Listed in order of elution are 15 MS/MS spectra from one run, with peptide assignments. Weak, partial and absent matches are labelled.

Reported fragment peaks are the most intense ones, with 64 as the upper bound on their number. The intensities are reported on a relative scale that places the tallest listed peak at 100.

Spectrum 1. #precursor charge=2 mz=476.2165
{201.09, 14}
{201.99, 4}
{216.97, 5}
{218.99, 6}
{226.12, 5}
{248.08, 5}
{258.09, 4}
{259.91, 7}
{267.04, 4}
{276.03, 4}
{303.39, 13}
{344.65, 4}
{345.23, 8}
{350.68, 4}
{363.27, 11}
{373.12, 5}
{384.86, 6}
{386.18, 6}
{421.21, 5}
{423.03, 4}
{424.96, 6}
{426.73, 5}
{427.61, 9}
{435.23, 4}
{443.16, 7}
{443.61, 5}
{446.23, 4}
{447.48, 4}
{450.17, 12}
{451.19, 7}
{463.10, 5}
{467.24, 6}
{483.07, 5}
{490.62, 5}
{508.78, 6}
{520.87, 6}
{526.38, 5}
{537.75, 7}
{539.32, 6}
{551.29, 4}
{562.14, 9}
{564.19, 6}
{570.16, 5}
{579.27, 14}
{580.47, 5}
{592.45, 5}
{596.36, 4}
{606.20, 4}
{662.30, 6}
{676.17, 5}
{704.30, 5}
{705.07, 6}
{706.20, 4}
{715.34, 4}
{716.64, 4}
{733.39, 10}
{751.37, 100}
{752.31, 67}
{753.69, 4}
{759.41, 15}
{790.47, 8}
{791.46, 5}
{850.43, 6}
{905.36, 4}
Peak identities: 363.27 y(3) +SEK, 450.17 y(4) +S, 579.27 y(5) +E, 751.37 y(7) +GD, 850.43 y(8) +V, 201.09 b(2) +TV, 373.12 b(4) +GD, 733.39 y(7)-18, 345.23 y(3)-18 or a(4), 580.47 y(5) isotope
Candidate: TVGDESSEK
Probability correct: 99%
Also possible: none

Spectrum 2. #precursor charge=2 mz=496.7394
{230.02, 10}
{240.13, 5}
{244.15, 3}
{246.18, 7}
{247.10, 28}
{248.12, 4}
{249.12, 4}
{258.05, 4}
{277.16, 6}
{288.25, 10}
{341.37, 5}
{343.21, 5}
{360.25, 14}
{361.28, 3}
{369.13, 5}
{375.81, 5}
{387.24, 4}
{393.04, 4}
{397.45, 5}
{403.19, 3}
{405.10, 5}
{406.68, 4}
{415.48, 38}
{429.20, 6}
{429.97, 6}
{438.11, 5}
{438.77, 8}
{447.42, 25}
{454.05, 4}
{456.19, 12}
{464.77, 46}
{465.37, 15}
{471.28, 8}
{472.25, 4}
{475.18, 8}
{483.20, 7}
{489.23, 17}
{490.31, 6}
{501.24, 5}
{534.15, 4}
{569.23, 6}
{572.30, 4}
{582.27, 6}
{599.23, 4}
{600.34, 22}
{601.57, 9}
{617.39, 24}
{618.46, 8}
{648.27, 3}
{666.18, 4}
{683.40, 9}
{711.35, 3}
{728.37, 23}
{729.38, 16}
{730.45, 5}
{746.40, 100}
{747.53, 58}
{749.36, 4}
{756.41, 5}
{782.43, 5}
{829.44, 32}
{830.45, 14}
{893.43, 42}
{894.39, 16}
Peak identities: 246.18 y(2) +VK, 360.25 y(3) +N, 489.23 y(4) +E, 617.39 y(5) +Q, 746.40 y(6) +E, 893.43 y(7) +M[+15.9949], 447.42 y(7)^2, 247.10 b(2) +VM[+15.9949], 343.21 y(3)-17, 471.28 y(4)-18, 600.34 y(5)-17, 728.37 y(6)-18, 361.28 y(3) isotope, 490.31 y(4) isotope, 618.46 y(5) isotope, 747.53 y(6) isotope, 894.39 y(7) isotope
Candidate: VM[+15.9949]EQENVK
Probability correct: 99%
Also possible: none

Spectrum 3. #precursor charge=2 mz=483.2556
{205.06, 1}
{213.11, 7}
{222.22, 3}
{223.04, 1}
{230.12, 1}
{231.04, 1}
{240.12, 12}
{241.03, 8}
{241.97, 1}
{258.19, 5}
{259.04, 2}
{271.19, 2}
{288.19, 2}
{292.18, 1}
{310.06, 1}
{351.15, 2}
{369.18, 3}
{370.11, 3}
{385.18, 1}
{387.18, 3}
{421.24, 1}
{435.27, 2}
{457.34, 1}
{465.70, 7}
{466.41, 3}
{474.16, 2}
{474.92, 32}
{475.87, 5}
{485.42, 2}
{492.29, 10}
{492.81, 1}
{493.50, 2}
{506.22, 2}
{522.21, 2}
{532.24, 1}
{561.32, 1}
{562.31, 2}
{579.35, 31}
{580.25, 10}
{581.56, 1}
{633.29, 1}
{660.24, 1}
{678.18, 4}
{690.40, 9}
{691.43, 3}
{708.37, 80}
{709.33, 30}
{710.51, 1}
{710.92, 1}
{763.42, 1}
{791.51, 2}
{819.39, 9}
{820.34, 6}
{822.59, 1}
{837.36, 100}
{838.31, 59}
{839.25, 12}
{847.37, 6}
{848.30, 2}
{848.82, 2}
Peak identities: 435.27 y(3) +FLR, 492.29 y(4) +G, 579.35 y(5) +S, 708.37 y(6) +E, 837.36 y(7) +E, 258.19 b(2) +KE, 387.18 b(3) +E, 678.18 b(6) +SGF, 791.51 b(7) +L, 271.19 y(2)-17, 690.40 y(6)-18, 819.39 y(7)-18, 240.12 b(2)-18, 369.18 b(3)-18, 370.11 b(3)-17, 580.25 y(5) isotope, 709.33 y(6) isotope, 838.31 y(7) isotope
Candidate: KEESGFLR
Probability correct: 99%
Also possible: none

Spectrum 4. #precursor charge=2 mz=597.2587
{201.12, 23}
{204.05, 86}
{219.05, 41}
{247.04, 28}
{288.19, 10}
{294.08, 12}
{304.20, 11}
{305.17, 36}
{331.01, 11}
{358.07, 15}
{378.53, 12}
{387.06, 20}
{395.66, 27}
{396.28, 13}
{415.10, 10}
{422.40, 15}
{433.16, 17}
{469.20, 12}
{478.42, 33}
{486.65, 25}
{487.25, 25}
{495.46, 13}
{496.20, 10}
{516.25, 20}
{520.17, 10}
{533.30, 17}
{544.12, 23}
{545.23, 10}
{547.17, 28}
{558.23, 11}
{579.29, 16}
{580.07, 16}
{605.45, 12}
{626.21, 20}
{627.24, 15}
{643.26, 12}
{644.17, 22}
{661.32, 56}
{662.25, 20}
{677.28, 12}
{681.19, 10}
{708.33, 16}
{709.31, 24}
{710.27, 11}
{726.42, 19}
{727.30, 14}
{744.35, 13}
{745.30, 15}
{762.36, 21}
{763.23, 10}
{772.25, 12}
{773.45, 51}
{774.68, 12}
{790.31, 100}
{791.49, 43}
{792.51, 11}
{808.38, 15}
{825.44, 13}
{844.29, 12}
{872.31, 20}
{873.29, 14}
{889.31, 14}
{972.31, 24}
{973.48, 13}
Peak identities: 204.05 y(2) +AN, 305.17 y(3) +T, 533.30 y(5) +EV, 247.04 b(2) +M[+15.9949]V, 304.20 b(3) +G, 433.16 b(4) +E, 547.17 b(5) +N, 661.32 b(6) +N, 790.31 b(7) +E, 889.31 b(8) +V, 516.25 y(5)-17, 744.35 y(7)-17, 415.10 b(4)-18, 643.26 b(6)-18, 644.17 b(6)-17, 772.25 b(7)-18, 972.31 b(9)-18, 219.05 a(2), 872.31 b(8)-17 or y(8)-18, 662.25 b(6) isotope, 791.49 b(7) isotope, 973.48 b(9)-18 isotope
Candidate: M[+15.9949]VGENNEVTAN
Probability correct: 99%
Also possible: none

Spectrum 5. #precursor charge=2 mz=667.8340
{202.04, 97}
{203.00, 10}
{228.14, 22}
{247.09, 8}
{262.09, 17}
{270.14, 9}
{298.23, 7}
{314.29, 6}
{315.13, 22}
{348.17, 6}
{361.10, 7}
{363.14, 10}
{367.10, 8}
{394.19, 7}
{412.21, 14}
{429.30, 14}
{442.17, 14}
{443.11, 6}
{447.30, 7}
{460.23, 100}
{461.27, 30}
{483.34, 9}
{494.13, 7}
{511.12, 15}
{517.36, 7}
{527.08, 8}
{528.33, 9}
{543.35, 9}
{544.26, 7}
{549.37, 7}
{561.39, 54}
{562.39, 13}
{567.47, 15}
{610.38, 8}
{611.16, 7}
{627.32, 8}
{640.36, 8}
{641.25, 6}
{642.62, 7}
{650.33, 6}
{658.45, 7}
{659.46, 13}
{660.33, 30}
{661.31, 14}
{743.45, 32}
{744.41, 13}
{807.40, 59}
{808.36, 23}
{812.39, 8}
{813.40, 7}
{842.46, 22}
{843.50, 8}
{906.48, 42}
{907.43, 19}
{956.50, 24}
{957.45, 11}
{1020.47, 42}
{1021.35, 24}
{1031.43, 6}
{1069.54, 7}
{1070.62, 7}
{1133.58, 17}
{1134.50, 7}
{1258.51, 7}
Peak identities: 262.09 y(2) +DK, 363.14 y(3) +T, 460.23 y(4) +P, 561.39 y(5) +T, 660.33 y(6) +V, 807.40 y(7) +M[+15.9949], 906.48 y(8) +V, 1020.47 y(9) +N, 1133.58 y(10) +L, 567.47 y(10)^2, 202.04 b(2) +SN, 315.13 b(3) +L, 429.30 b(4) +N, 528.33 b(5) +V, 442.17 y(4)-18, 543.35 y(5)-18, 298.23 b(3)-17, 412.21 b(4)-17, 511.12 b(5)-17 or y(9)^2, 461.27 y(4) isotope, 562.39 y(5) isotope, 661.31 y(6) isotope, 808.36 y(7) isotope, 907.43 y(8) isotope, 1021.35 y(9) isotope, 1134.50 y(10) isotope
Candidate: SNLNVM[+15.9949]VTPTDK
Probability correct: 99%
Also possible: none

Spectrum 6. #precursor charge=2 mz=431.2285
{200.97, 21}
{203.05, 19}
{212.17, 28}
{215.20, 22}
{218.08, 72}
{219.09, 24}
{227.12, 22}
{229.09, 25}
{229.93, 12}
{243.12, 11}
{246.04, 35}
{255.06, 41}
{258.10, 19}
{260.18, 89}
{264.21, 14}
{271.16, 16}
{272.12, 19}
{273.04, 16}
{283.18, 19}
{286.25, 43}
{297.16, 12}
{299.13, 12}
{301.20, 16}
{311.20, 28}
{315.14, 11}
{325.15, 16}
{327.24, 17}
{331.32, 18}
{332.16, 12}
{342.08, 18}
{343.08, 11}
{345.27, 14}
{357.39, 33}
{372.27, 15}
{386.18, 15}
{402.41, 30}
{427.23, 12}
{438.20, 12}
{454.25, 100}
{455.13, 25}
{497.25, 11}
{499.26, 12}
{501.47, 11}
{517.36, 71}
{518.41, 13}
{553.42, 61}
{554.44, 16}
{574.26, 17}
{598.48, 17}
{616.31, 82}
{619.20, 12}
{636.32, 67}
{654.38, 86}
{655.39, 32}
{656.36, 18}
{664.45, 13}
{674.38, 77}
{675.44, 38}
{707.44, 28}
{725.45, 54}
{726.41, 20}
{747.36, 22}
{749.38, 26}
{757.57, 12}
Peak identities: 260.18 y(2) +KL, 331.32 y(3) +A, 517.36 y(5) +DA, 616.31 y(6) +V, 747.36 y(7) +M, 246.04 b(2) +NM, 345.27 b(3) +V, 243.12 y(2)-17, 499.26 y(5)-18, 229.09 b(2)-17, 218.08 a(2), 518.41 y(5) isotope
Candidate: NMVDAAKL
Probability correct: 99%
Also possible: none

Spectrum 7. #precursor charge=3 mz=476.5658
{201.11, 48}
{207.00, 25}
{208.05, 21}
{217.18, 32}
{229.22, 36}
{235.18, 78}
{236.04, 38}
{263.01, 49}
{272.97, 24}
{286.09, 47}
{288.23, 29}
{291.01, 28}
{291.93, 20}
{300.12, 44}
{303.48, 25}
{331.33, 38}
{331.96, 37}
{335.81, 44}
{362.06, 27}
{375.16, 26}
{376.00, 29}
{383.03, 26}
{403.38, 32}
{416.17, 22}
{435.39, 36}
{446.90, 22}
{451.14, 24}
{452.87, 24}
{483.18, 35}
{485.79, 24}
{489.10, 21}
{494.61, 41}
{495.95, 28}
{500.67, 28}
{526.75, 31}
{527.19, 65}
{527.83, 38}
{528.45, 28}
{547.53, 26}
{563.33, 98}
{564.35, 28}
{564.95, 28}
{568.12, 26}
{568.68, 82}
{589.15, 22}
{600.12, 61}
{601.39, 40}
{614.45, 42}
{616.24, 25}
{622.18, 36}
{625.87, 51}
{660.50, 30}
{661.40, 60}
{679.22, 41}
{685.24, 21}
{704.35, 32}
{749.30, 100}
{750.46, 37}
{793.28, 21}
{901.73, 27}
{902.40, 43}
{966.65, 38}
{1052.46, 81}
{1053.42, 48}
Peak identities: 416.17 y(3) +IRK, 563.33 y(4) +M[+15.9949], 749.30 y(6) +AD, 375.16 y(6)^2, 483.18 y(8)^2 +SE, 1052.46 y(9) +S, 527.19 y(9)^2, 600.12 y(10)^2 +F, 229.22 b(2) +LD, 679.22 b(6), 331.33 b(6)-18^2, 201.11 a(2), 376.00 b(3) or b(7)^2, 564.35 y(4) isotope, 750.46 y(6) isotope, 1053.42 y(9) isotope
Candidate: LDFSSEADM[+15.9949]IRK
Probability correct: 99%
Also possible: none

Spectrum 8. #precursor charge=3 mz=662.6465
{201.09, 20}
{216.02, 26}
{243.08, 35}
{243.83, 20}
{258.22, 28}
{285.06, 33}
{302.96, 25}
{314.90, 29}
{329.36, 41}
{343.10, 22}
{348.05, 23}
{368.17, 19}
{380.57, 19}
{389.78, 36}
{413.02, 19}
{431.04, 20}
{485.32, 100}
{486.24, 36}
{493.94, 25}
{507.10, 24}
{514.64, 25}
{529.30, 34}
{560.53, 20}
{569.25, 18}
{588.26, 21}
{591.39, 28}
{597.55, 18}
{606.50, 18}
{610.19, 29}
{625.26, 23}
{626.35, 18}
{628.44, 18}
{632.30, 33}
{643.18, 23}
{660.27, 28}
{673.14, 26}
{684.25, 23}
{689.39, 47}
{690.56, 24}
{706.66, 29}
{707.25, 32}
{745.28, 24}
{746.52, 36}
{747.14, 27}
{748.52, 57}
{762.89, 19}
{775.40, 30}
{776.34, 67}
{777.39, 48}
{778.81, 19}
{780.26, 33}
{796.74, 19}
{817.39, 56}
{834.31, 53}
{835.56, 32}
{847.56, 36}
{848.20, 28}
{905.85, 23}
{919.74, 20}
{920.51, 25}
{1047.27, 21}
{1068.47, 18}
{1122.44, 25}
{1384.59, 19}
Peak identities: 591.39 y(4), 920.51 y(7) +ESL, 625.26 y(10)^2 +TVE, 919.74 y(15)^2, 348.05 b(3) +M[+15.9949]EA, 776.34 b(13)^2, 905.85 b(15)^2 +EM, 632.30 b(11)-18^2
Candidate: M[+15.9949]EAMKETVEESLREMR as its M+1 isotope
Probability correct: 25%
Also possible: something else - 75%

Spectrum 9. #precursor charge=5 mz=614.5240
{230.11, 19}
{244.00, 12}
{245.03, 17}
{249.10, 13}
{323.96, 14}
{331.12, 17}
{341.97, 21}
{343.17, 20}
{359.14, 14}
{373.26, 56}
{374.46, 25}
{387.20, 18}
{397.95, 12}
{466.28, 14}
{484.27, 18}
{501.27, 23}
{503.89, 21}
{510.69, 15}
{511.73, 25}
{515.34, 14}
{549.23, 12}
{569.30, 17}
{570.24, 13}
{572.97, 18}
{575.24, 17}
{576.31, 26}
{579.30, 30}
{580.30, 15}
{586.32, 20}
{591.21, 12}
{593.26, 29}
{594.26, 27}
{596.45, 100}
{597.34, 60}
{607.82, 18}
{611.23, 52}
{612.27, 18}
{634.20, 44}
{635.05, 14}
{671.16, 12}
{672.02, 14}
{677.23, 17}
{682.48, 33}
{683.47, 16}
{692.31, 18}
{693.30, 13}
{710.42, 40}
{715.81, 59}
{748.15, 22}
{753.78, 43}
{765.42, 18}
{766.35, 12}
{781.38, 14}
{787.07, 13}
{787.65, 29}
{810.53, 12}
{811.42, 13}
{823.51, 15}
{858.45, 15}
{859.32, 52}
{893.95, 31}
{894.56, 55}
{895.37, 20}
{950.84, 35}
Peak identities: 373.26 y(3) +PEK, 682.48 y(6) +PVI, 810.53 y(7) +K, 765.42 y(13)^2, 893.95 y(16)^2 +AAD, 596.45 y(16)^3, 950.84 y(17)^2 +I, 634.20 y(17)^3, 715.81 y(19)^3 +DE, 710.42 b(6), 811.42 b(7) +T, 249.10 b(2)-17, 593.26 b(5)-18, 692.31 b(6)-18, 753.78 y(20)^3 or b(20)^3, 683.47 y(6) isotope
Candidate: QHDETVTNDEIAADLKEHVIKPVIPEK
Probability correct: 99%
Also possible: none

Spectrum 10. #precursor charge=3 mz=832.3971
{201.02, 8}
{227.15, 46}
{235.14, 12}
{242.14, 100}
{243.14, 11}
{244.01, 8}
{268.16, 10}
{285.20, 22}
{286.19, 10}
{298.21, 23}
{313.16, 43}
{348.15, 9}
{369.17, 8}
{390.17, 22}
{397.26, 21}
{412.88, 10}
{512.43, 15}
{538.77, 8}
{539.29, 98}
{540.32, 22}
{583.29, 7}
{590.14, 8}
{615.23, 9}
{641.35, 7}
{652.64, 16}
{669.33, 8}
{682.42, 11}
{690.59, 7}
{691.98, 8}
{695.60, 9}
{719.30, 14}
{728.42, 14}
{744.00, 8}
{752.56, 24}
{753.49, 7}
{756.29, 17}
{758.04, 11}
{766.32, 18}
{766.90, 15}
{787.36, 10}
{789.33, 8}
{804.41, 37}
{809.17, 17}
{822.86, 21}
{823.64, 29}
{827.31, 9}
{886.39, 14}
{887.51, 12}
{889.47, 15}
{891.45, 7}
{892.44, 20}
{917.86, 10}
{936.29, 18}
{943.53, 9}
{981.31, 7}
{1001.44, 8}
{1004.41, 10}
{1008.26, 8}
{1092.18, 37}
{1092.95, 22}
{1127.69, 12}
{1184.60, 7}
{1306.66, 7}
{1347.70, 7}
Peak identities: 313.16 y(2) +YM, 539.29 y(4) +PE, 789.33 y(6) +HI, 886.39 y(7) +P, 943.53 y(16)^2, 1008.26 y(17)^2 +E, 1127.69 y(20)^2 +APA, 242.14 b(3) +AGL, 691.98 b(14)^2, 285.20 a(4), 728.42 y(19)^3 or b(21)^3, 1092.18 y(19)^2 or b(21)^2, 540.32 y(4) isotope
Candidate: AGLAPAEVDEDGKEINPHIPEYM
Probability correct: 90%
Also possible: none

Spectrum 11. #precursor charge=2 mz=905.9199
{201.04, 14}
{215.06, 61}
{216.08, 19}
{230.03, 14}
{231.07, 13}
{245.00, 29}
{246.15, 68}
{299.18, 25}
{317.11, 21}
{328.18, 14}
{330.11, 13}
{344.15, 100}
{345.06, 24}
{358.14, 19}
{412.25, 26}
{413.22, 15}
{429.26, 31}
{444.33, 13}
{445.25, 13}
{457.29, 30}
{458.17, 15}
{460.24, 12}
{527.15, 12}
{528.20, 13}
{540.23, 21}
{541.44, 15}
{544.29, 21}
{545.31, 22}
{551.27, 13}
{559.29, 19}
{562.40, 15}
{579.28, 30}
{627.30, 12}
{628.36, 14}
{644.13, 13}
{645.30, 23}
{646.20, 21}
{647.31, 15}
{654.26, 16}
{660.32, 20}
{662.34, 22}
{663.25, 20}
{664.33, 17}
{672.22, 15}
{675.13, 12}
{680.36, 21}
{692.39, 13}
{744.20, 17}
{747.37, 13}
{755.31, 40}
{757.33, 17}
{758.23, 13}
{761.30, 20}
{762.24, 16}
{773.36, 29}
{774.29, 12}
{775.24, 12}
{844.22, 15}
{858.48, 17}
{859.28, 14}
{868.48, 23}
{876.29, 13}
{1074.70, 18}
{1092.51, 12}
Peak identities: 246.15 y(2) +VQ, 215.06 b(2) +VD, 344.15 b(3) +E, 457.29 b(4) +I, 544.29 b(5) +S, 672.22 b(6) +Q, 773.36 b(7) +T, 654.26 b(6)-18, 755.31 b(7)-18, 868.48 b(8)-18, 429.26 a(4), 858.48 a(8), 774.29 b(7) isotope
Candidate: VDEISQTIDSDNFTVQ
Probability correct: 90%
Also possible: none

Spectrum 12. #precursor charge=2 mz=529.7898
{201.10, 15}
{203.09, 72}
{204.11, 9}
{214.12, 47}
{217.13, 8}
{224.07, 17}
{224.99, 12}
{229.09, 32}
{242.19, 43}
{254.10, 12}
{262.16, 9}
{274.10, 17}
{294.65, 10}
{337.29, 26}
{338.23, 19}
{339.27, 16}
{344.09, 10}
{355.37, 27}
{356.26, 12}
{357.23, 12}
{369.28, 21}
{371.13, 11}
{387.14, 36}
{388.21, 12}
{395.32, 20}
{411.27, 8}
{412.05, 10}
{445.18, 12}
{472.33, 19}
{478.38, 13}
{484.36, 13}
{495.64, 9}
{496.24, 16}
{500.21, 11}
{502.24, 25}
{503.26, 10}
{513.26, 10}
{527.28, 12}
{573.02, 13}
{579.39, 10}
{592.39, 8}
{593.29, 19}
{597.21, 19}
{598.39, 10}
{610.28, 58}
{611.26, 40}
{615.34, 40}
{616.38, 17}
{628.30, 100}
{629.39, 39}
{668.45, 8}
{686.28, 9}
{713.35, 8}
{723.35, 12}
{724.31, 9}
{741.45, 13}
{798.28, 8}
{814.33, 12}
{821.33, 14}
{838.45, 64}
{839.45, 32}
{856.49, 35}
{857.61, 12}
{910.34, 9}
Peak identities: 203.09 y(2) +AL, 242.19 b(2) +QI, 355.37 b(3) +L, 513.26 b(5) +GT, 628.30 b(6) +D, 741.45 b(7) +L, 856.49 b(8) +D, 224.07 b(2)-18, 337.29 b(3)-18, 395.32 b(4)-17, 496.24 b(5)-17, 610.28 b(6)-18, 723.35 b(7)-18, 838.45 b(8)-18, 214.12 a(2), 629.39 b(6) isotope, 839.45 b(8)-18 isotope, 857.61 b(8) isotope
Candidate: QILGTDLDAL
Probability correct: 99%
Also possible: none

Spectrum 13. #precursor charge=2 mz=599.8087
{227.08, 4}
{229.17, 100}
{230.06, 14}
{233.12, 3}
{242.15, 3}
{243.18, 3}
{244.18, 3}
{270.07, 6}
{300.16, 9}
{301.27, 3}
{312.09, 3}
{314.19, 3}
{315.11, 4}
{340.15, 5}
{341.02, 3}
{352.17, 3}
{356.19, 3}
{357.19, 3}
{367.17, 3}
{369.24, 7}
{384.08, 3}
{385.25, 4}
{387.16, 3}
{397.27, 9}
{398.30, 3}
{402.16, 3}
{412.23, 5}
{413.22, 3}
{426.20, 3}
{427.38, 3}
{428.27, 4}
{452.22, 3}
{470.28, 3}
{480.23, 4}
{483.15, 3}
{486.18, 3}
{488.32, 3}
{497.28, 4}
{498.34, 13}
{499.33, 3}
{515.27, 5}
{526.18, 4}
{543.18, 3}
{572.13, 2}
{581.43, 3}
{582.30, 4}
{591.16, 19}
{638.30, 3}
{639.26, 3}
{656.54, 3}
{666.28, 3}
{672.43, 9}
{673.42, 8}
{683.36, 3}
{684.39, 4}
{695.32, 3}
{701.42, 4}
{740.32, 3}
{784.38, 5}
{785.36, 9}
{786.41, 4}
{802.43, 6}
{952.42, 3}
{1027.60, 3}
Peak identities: 397.27 y(4), 229.17 b(2) +VE, 802.43 b(8), 784.38 b(8)-18, 300.16 y(3) or b(3), 785.36 y(8) or b(8)-17, 398.30 y(4) isotope
Candidate: VEANPPPPPPPS
Probability correct: 45%
Also possible: something else - 55%

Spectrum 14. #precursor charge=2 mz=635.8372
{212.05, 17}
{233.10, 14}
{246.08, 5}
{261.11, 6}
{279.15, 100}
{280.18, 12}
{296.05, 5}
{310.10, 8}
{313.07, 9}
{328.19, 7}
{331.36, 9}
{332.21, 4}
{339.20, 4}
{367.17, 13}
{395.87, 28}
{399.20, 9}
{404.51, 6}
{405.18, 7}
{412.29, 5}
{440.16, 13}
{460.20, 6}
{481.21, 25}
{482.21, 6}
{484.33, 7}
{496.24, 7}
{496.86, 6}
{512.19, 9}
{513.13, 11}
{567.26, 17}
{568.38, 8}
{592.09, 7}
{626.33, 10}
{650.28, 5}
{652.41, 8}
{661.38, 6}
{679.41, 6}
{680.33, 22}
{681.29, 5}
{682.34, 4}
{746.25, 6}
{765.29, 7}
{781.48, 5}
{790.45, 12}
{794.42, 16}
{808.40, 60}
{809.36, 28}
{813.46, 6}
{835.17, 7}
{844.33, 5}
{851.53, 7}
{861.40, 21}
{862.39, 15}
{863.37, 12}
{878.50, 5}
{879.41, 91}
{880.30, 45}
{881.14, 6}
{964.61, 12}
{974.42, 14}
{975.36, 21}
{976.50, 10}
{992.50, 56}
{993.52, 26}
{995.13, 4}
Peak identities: 279.15 y(2) +FL, 790.45 y(7), 212.05 b(2) +NP, 313.07 b(3) +T, 481.21 b(5) +PA, 679.41 b(7) +PT, 808.40 b(8) +E, 879.41 b(9) +A, 992.50 b(10) +L, 261.11 y(2)-18, 296.05 b(3)-17, 661.38 b(7)-18, 974.42 b(10)-18, 861.40 y(8) or b(9)-18, 482.21 b(5) isotope, 809.36 b(8) isotope, 880.30 b(9) isotope, 993.52 b(10) isotope
Candidate: NPTPAPTEALFL
Probability correct: 99%
Also possible: none

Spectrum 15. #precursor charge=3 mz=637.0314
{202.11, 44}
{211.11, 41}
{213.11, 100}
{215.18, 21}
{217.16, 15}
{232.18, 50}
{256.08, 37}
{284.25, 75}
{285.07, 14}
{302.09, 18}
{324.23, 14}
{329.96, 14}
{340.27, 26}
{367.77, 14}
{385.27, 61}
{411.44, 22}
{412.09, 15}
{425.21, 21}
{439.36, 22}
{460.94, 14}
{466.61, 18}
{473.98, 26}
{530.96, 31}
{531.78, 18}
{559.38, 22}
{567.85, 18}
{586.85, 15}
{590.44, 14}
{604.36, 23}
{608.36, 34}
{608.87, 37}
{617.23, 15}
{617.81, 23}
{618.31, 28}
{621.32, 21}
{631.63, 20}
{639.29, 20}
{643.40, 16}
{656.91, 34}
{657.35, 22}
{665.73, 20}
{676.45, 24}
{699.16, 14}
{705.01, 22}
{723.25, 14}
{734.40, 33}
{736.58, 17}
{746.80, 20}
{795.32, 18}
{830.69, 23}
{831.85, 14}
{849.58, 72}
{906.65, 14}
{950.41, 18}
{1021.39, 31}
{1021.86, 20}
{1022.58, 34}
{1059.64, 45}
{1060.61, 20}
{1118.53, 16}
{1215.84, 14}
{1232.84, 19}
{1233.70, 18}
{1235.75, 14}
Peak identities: 1059.64 y(10), 213.11 b(2) +LV, 621.32 b(6), 849.58 b(8) +EV, 950.41 b(9) +T, 1021.39 b(10) +A, 567.85 b(11)^2 +I, 617.81 b(12)^2 +V, 657.35 y(6)-18, 608.36 b(12)-18^2, 723.25 y(14)^2 or b(14)-18^2, 1060.61 y(10) isotope
Candidate: LVSYGTEVTAIVETGKIK as its M+1 isotope
Probability correct: 30%
Also possible: something else - 70%

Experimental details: Species sampled: Arabidopsis thaliana. Sample conditions: genotype: DCS5 overexpression (YFP tag); treatment: immunoprecipitation bait DCS5 (YFP tag). Protease for the digest: trypsin. Which instrument and fragmentation? Orbitrap Fusion and HCD. Fragments were measured at unit resolution, so match them within 0.5 m/z.